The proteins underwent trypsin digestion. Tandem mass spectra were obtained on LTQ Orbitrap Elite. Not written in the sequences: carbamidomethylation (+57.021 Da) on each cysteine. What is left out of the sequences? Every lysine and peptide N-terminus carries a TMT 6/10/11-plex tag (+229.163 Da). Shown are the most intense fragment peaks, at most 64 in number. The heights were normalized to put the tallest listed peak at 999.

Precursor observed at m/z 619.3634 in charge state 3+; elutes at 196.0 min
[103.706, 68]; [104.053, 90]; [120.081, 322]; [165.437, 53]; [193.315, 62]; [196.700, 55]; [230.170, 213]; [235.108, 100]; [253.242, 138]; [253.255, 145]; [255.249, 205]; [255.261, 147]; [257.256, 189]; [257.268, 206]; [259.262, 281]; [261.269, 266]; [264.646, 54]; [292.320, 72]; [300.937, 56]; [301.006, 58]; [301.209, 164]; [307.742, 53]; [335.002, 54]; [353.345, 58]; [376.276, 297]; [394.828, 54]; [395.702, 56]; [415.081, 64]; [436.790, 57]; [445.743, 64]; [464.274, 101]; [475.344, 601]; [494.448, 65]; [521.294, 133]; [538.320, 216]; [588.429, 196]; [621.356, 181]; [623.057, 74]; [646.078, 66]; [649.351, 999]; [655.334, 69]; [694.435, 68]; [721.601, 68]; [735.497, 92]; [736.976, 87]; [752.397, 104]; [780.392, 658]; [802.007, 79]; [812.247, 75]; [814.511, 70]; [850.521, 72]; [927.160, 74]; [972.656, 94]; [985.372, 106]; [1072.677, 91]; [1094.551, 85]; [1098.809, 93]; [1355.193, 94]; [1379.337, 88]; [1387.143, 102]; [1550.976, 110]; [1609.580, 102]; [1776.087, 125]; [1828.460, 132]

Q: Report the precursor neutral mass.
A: A neutral mass of 1855.068 Da follows from (m/z − 1.00728) × 3.

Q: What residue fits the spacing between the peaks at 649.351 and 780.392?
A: Spacing 131.041 -> methionine (M), residue mass 131.040.

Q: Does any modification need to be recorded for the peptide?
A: No reportable modification.

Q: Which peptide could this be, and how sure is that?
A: AYGQMLLDFIVK, near certain

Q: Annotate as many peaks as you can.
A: 104.053 Imm-M; 120.081 Imm-F; 230.170 cleaved tag; 301.209 b1; 376.276 y1; 464.274 b2; 475.344 y2; 521.294 b3; 588.429 y3; 621.356 a4; 649.351 b4; 735.497 y4; 752.397 a5; 780.392 b5; 850.521 y5

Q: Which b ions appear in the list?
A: b1, b2, b3, b4 and b5.